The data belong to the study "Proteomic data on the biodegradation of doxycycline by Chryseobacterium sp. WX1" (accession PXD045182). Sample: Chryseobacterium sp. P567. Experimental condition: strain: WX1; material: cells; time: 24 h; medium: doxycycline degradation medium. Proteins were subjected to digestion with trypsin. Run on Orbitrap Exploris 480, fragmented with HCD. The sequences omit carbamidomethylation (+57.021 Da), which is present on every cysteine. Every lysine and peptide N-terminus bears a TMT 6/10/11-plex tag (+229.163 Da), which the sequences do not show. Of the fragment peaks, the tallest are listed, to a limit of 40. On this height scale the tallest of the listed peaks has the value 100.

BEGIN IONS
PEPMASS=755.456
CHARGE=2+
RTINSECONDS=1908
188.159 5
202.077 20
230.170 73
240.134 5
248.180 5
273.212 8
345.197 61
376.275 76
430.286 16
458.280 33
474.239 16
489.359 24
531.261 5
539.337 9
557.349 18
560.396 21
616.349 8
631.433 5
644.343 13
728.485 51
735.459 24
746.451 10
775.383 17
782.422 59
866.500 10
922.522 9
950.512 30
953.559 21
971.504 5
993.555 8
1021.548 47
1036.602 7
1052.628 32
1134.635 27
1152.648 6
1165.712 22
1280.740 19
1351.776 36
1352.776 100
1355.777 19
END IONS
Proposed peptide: DIVD[Dehydrated]GAPAAIK
Confidence in the match: 85%
Modifications: dehydration on D4
Explained intensity: 67%
Backbone bonds with an ion: 8 of 10
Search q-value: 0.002
Residues whose order the peaks leave open: D4-A6
Peaks accounted for: [(230.170, "intact tag"), (240.134, "internal APA"), (345.197, "b1"), (376.275, "y1"), (430.286, "a2"), (458.280, "b2"), (489.359, "y2"), (539.337, "b3-H2O"), (557.349, "b3"), (560.396, "y3"), (631.433, "y4"), (728.485, "y5"), (746.451, "precursor-H2O++"), (782.422, "b6"), (922.522, "a8"), (950.512, "b8"), (953.559, "y8"), (993.555, "a9"), (1021.548, "b9"), (1052.628, "y9"), (1134.635, "b10"), (1165.712, "y10")]